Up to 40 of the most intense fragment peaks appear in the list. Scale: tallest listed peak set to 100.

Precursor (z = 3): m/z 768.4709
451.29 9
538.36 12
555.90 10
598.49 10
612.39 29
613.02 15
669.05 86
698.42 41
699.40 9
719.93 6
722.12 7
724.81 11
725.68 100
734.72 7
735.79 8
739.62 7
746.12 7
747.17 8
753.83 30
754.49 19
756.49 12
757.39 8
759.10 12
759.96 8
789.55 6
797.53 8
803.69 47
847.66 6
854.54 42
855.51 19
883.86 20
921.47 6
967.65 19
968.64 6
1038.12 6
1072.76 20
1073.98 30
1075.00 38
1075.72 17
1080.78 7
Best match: [TMTpro]-K[TMTpro]SQTGILLGVC[Carbamidomethyl]SK[TMTpro]
Confidence: secure
Next best: none found
Theoretical neutral mass: 2302.3864 Da; Precursor mass error: +1.9 ppm; Share of listed intensity explained: 64%; Cleavages seen: 8 of 12; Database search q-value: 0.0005; Species: Homo sapiens
Peaks accounted for: 451.29 (y1), 538.36 (y2), 555.90 (b5++), 612.39 (b6++), 669.05 (b7++), 698.42 (y3), 699.40 (y3 13C), 725.68 (b8++), 753.83 (b9++), 797.53 (y4), 803.69 (b10++), 854.54 (y5), 855.51 (y5 13C), 883.86 (b11++), 967.65 (y6), 968.64 (y6 13C), 1080.78 (y7)

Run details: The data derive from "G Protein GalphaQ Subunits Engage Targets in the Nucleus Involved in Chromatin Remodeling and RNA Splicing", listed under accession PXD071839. Species of origin: Homo sapiens. Conditions of this sample: strain: HEK293A; material: cells; extract: streptavidin pulldown of biotinylated proteins; multiplexed conditions: Galphaq(Q209L)-TurboID, Galphaq(wild type)-TurboID, TurboID-CaaX control. The protein sample was treated with trypsin for digestion. Mass spectrometer: Orbitrap Fusion. Fragmentation method: CID. Fragment tolerance: 0.5 m/z.